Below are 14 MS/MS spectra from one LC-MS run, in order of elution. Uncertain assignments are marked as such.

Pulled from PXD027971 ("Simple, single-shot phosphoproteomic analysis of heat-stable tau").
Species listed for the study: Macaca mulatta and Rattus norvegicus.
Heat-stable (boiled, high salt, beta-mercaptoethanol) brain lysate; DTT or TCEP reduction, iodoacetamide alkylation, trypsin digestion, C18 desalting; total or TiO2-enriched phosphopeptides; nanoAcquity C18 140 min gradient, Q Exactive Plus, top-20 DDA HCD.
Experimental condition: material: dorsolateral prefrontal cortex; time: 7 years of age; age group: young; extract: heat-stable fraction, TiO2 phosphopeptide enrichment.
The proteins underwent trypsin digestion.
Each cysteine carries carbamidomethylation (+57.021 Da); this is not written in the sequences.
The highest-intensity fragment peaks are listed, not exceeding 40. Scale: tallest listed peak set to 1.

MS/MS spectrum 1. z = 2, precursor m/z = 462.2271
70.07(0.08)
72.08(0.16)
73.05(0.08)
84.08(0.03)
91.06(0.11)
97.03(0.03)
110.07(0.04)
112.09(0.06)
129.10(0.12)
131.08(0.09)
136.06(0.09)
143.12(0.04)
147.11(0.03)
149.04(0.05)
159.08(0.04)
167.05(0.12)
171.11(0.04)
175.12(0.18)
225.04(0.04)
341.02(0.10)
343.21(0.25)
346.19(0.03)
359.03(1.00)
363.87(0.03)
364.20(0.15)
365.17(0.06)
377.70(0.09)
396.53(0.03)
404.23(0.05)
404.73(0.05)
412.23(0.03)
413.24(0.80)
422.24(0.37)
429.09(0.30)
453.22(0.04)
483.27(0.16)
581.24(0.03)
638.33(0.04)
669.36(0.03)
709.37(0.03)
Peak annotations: 70.07 is P immonium, 72.08 is V immonium, 112.09 is R-NH3 immonium, 175.12 is y1+, 343.21 is b3+, 413.24 is prec-H3PO4++, 453.22 is prec-H2O++, 483.27 is b5-H3PO4+, 581.24 is b5+, 669.36 is y7-H3PO4+
Interpretation: RSVT(ph)GAPR [55%]; RS(ph)VTGAPR [25%]
Positional isomers that this scan does not fully resolve.

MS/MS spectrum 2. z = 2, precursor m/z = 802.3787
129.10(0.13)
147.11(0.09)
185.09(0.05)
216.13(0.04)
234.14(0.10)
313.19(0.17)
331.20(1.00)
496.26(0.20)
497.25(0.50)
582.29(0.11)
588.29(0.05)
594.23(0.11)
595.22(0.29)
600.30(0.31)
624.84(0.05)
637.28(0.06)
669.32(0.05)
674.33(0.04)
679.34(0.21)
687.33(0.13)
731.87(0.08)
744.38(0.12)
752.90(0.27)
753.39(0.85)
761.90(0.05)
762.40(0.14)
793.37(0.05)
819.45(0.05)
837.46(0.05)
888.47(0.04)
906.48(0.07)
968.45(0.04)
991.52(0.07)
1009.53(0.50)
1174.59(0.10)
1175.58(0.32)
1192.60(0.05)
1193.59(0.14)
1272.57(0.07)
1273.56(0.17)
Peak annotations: 129.10 is y1-H2O+, 147.11 is y1+, 185.09 is int PS, 216.13 is y2-H2O+, 234.14 is y2+, 313.19 is y3-H2O+, 331.20 is y3+, 588.29 is b10-H3PO4++, 637.28 is b10++, 753.39 is prec-H3PO4++, 793.37 is prec-H2O++, 1175.58 is b10-H3PO4+, 1193.59 is y10-H2O+, 1273.56 is b10+
Interpretation: KPS(ph)LSEKKT(ph)NPSK [35%]; KPSLS(ph)EKKT(ph)NPSK [30%]; KPS(ph)LS(ph)EKKTNPSK [20%]
Positional isomers that this scan does not fully resolve.

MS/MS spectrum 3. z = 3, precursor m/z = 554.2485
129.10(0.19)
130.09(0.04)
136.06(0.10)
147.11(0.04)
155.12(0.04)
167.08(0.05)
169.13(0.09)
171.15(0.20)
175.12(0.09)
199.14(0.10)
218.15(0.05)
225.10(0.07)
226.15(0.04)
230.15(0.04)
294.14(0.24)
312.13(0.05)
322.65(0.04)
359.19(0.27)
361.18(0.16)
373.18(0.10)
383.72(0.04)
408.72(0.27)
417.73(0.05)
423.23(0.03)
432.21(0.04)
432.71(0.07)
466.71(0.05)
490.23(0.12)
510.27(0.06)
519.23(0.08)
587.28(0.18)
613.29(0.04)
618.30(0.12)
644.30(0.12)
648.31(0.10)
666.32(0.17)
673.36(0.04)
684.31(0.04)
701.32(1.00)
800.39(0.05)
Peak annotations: 171.15 is a2+, 175.12 is y1+, 199.14 is b2+, 225.10 is int SH, 294.14 is y5++, 312.13 is int SHS, 322.65 is y6++, 361.18 is y3+, 423.23 is b4+, 490.23 is y4+, 510.27 is b5+, 587.28 is y5+, 644.30 is y6+, 666.32 is b7-H3PO4+, 701.32 is y7+, 800.39 is y8+
Interpretation: VVSHSSS(ph)PVGGPEGER [75%]; VVSHSS(ph)SPVGGPEGER [25%]
Positional isomers that this scan does not fully resolve.

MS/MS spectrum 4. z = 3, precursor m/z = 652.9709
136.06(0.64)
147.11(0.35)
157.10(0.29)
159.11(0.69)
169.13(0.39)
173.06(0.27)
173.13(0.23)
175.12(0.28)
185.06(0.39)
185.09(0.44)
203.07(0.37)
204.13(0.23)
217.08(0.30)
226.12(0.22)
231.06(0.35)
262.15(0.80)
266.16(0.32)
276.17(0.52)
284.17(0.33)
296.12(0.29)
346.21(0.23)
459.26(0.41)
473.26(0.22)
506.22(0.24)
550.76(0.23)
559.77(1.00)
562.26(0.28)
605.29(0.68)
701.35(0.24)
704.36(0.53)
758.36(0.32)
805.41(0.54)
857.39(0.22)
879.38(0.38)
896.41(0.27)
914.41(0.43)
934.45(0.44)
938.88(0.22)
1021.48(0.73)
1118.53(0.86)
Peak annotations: 147.11 is y1+, 204.13 is y2+, 276.17 is b2+, 346.21 is y4+, 473.26 is b8++, 701.35 is y7+, 758.36 is y8+, 914.41 is y10-H3PO4+
Interpretation: KFSKEEPVSS(ph)GPEEAAGK [55%]; KFSKEEPVS(ph)SGPEEAAGK [35%]
Positional isomers that this scan does not fully resolve.
Organism: Macaca mulatta
Further peaks fit a co-eluting peptide: SVPSETVVEDSR (2+), giving 175.12 is y1+, 262.15 is y2+, 506.22 is y4+, 605.29 is y5+, 704.36 is y6+, 805.41 is y7+, 1021.48 is y9+, 1118.53 is y10+

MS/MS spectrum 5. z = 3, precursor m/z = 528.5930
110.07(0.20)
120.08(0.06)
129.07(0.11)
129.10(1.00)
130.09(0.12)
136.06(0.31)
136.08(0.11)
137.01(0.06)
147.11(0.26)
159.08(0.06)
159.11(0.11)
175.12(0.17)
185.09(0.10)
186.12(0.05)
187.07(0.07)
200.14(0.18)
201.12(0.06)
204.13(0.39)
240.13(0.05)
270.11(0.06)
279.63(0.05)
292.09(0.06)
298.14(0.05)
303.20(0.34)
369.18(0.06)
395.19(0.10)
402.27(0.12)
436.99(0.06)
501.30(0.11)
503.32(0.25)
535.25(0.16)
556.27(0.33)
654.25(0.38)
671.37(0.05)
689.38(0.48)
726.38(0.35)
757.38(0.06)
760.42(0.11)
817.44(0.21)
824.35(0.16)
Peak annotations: 129.07 is int GA, 129.10 is y1-H2O+, 130.09 is y1-NH3+, 147.11 is y1+, 159.08 is int GE-CO, 186.12 is y2-H2O+, 187.07 is int GE, 200.14 is b2+, 201.12 is int TV, 204.13 is y2+, 303.20 is y3+, 402.27 is y4+, 503.32 is y5+, 556.27 is b6-H3PO4+, 654.25 is b6+, 671.37 is y7-H2O+, 689.38 is y7+, 726.38 is b8-H3PO4+, 760.42 is y8+, 817.44 is y9+, 824.35 is b8+
Interpretation: KAAS(ph)TDLGAGETVVGK [75%]; KAAST(ph)DLGAGETVVGK [25%]
Positional isomers that this scan does not fully resolve.

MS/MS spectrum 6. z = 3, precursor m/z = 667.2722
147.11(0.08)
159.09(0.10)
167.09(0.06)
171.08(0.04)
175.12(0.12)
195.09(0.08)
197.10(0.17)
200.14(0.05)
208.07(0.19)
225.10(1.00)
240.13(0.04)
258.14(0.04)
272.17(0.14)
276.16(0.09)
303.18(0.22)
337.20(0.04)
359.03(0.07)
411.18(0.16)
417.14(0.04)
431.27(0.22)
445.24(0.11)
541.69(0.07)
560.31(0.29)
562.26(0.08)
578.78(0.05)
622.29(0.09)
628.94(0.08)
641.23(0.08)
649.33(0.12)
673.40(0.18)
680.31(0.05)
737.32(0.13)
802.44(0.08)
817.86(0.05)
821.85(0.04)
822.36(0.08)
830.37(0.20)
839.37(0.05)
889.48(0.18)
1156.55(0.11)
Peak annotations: 159.09 is W immonium, 175.12 is y1+, 197.10 is a2+, 225.10 is b2+, 240.13 is int EK-H2O, 258.14 is int EK, 303.18 is y3+, 337.20 is y6++, 411.18 is b3+, 417.14 is int WDD, 431.27 is y4+, 445.24 is y8++, 560.31 is y5+, 641.23 is b5+, 673.40 is y6+, 802.44 is y7+, 839.37 is y15-H3PO4++, 889.48 is y8+
Interpretation: SHWDDS(ph)TSDSELEKGAR [40%]; SHWDDSTS(ph)DSELEKGAR [30%]; SHWDDST(ph)SDSELEKGAR [25%]
Positional isomers that this scan does not fully resolve.

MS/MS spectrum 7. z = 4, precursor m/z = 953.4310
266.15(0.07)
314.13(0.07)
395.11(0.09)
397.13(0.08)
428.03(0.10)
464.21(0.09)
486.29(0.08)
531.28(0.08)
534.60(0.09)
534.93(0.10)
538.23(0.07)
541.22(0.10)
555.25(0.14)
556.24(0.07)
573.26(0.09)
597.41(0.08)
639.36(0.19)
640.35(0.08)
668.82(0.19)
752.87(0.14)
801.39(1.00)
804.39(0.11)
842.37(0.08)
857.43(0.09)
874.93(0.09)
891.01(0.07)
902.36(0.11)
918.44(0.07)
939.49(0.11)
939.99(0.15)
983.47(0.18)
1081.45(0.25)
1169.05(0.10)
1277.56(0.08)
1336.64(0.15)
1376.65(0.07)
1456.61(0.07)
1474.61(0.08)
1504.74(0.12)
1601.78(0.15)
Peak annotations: 266.15 is int APP, 314.13 is int PES, 534.60 is y16+++, 534.93 is y16+++ isotope, 555.25 is b7-H2O+, 573.26 is b7+, 639.36 is y6+, 668.82 is y13++, 752.87 is y15++, 801.39 is y16++, 874.93 is y17++, 918.44 is y18++, 1169.05 is y23++, 1336.64 is y13+, 1376.65 is b16-H3PO4+, 1456.61 is b16-H2O+, 1474.61 is b16+, 1504.74 is y15+, 1601.78 is y16+
Interpretation: AGQGTSAPPEAS(ph)PTAAPESSTSFPPAPTSGMSHPQPAAR [50%]; AGQGTSAPPEASPT(ph)AAPESSTSFPPAPTSGMSHPQPAAR [5%]
Positional isomers that this scan does not fully resolve.

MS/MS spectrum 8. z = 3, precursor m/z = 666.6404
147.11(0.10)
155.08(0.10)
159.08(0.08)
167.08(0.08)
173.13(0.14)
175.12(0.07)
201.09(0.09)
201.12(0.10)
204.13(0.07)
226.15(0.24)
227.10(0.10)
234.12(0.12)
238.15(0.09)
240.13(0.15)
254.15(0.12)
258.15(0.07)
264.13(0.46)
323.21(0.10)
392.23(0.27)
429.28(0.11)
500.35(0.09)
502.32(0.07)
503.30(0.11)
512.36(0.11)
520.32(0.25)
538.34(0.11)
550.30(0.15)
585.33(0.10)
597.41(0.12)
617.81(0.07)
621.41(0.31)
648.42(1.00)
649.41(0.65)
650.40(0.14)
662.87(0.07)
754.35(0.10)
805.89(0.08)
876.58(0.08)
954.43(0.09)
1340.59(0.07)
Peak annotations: 147.11 is y1+, 159.08 is b2+, 204.13 is y2+, 254.15 is b3-H2O+, 429.28 is y4+, 585.33 is y6-H3PO4+, 754.35 is y7+, 954.43 is y9+, 1340.59 is y13+
Interpretation: ASLGSLEGEAEAEASS(ph)PKGK [75%]; ASLGSLEGEAEAEAS(ph)SPKGK [15%]
Positional isomers that this scan does not fully resolve.
Organism: Macaca mulatta

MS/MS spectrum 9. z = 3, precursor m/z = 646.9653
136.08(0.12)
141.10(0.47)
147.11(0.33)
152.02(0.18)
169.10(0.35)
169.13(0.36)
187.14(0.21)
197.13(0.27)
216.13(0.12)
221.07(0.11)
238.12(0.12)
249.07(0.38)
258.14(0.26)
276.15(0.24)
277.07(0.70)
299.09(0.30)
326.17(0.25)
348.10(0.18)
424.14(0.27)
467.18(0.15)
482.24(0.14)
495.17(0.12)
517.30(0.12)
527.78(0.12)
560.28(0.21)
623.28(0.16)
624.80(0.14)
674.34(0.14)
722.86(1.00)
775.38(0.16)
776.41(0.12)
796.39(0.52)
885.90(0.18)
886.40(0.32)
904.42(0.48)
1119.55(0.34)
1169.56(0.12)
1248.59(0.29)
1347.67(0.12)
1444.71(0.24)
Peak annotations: 136.08 is Y immonium, 560.28 is b11++, 674.34 is y11++, 904.42 is y16++, 1119.55 is b11+, 1347.67 is y11+
Interpretation: MAATCGLKKASSDSIY(ph)R [35%]; MAATCGLKKASS(ph)DSIYR [10%]; MAATCGLKKASSDS(ph)IYR [5%]; MAATCGLKKAS(ph)SDSIYR [5%]
Positional isomers that this scan does not fully resolve.

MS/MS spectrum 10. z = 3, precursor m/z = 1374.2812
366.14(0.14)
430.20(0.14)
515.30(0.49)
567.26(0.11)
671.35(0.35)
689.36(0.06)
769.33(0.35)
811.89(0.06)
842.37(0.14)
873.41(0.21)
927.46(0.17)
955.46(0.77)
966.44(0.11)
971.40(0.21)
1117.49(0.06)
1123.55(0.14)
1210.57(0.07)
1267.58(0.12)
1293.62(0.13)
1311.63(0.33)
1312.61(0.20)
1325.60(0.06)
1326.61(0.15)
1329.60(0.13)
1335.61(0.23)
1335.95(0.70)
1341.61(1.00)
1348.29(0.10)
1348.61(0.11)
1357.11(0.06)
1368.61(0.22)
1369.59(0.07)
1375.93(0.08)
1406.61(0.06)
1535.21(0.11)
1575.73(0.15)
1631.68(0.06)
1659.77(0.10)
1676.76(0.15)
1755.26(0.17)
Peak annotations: 430.20 is b4+, 515.30 is y4+, 567.26 is b5+, 671.35 is y6-H3PO4+, 769.33 is y6+, 842.37 is b8+, 873.41 is y8-H3PO4+, 927.46 is a9+, 955.46 is b9+, 966.44 is y18-H3PO4++, 971.40 is y8+, 1117.49 is y10-H3PO4+, 1123.55 is b11+, 1210.57 is b12+, 1293.62 is b13-H2O+, 1311.63 is b13+, 1341.61 is prec-H3PO4+++, 1368.61 is prec-NH3+++, 1575.73 is b31++, 1676.76 is b33++
Interpretation: SRGEHSSTLPASTPSYTSGTSPTSLSSLEEDSDSS(ph)PSRR [80%]

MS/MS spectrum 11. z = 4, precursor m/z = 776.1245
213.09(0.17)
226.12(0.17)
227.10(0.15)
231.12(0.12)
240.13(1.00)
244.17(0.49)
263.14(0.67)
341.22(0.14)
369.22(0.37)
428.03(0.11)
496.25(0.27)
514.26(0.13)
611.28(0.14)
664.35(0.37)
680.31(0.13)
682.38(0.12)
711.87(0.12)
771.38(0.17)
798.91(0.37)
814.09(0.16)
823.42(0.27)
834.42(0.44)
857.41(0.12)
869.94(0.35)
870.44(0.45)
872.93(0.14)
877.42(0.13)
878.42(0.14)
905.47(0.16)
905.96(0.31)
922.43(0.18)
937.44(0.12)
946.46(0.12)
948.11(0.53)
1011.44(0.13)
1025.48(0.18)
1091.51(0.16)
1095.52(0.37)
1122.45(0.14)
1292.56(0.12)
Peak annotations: 496.25 is y4+, 611.28 is y5+, 664.35 is b12++, 798.91 is b15++, 834.42 is b16++, 869.94 is b17++, 870.44 is b17++ isotope, 905.47 is b18++, 905.96 is b18++ isotope, 937.44 is y9-H3PO4+, 1095.52 is y11-H3PO4+, 1122.45 is y10+, 1292.56 is y12+
Interpretation: VRGPVPQHVVEEPDGAAAVASGSS(ph)LDSFSR [45%]; VRGPVPQHVVEEPDGAAAVASGS(ph)SLDSFSR [30%]; VRGPVPQHVVEEPDGAAAVAS(ph)GSSLDSFSR [15%]
Positional isomers that this scan does not fully resolve.
Organism: Macaca mulatta

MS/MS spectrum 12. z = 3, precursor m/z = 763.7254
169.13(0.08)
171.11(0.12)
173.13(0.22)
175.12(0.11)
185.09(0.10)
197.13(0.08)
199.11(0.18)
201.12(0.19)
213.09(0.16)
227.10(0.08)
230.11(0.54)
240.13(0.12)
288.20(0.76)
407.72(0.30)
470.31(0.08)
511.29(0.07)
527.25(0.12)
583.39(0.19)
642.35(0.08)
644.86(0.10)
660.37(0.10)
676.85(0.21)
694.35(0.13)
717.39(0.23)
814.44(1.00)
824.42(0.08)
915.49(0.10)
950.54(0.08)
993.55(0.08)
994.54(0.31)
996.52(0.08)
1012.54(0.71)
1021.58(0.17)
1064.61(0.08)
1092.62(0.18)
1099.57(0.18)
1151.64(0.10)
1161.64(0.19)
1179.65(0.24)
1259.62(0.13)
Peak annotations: 171.11 is int AV, 173.13 is a2+, 175.12 is y1+, 185.09 is int SP, 199.11 is int PT, 201.12 is b2+, 230.11 is int AAS, 288.20 is y2+, 407.72 is y8++, 470.31 is b4+, 511.29 is b11-H3PO4++, 527.25 is int PGSAVD, 583.39 is b5+, 642.35 is y6-H2O+, 660.37 is y6+, 717.39 is y7+, 814.44 is y8+, 915.49 is y9+, 950.54 is b10-H3PO4+, 1012.54 is y10+, 1021.58 is b11-H3PO4+, 1092.62 is b12-H3PO4+, 1099.57 is y11+, 1179.65 is b13-H3PO4+, 1259.62 is b13-H2O+
Interpretation: TVIRLPS(ph)GSGAASPTPGSAVDIR [50%]; TVIRLPSGS(ph)GAASPTPGSAVDIR [45%]
Positional isomers that this scan does not fully resolve.
Organism: Macaca mulatta

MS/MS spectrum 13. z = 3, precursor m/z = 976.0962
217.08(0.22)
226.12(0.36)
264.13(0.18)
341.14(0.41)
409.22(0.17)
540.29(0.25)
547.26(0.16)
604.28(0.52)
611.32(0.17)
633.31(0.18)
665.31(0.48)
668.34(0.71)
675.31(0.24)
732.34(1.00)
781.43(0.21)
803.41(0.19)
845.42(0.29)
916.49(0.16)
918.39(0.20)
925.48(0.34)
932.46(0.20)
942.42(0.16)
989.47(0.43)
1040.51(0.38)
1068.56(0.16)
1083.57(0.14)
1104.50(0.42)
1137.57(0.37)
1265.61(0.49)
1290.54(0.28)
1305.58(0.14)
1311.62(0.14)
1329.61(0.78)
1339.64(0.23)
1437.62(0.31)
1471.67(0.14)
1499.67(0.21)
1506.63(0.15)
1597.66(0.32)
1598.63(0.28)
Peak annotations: 226.12 is int PQ, 341.14 is int PQD, 547.26 is y5+, 604.28 is y6+, 611.32 is y7-CH4SO+, 633.31 is y14-CH4SO++, 665.31 is y14++, 668.34 is y8-CH4SO+, 675.31 is y7+, 732.34 is y8+, 845.42 is y9+, 925.48 is y11-CH4SO+, 932.46 is y10+, 989.47 is y11+, 1040.51 is y12-CH4SO+, 1104.50 is y12+, 1265.61 is y14-CH4SO+, 1290.54 is b12+, 1311.62 is y14-H2O+, 1329.61 is y14+, 1339.64 is b13-H3PO4+, 1437.62 is b13+, 1499.67 is b14-H3PO4+, 1597.66 is b14+
Interpretation: DSS(ph)PPGPRPTAFFCPQDGSLGAGGPAM(ox)R [60%]; DS(ph)SPPGPRPTAFFCPQDGSLGAGGPAM(ox)R [20%]; DSSPPGPRPT(ph)AFFCPQDGSLGAGGPAM(ox)R [5%]
Positional isomers that this scan does not fully resolve.
Organism: Macaca mulatta

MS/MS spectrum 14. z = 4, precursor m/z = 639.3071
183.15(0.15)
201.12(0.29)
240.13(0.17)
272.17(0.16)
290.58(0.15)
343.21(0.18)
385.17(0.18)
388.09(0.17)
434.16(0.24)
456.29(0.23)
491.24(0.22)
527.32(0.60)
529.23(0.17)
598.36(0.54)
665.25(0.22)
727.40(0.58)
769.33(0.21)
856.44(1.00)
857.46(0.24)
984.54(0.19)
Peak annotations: 272.17 is y2+, 343.21 is y3+, 385.17 is b6-H3PO4++, 434.16 is b6++, 456.29 is y4+, 491.24 is b4-H3PO4+, 527.32 is y5+, 598.36 is y6+, 727.40 is y7+, 769.33 is b6-H3PO4+, 856.44 is y8+, 984.54 is y9+
Interpretation: RQHS(ph)YDTFVDLQKEEAALAPR [95%]
Monoisotopic mass: 2553.2013 Da; Precursor mass error: -0.8 ppm; Intensity explained: 74%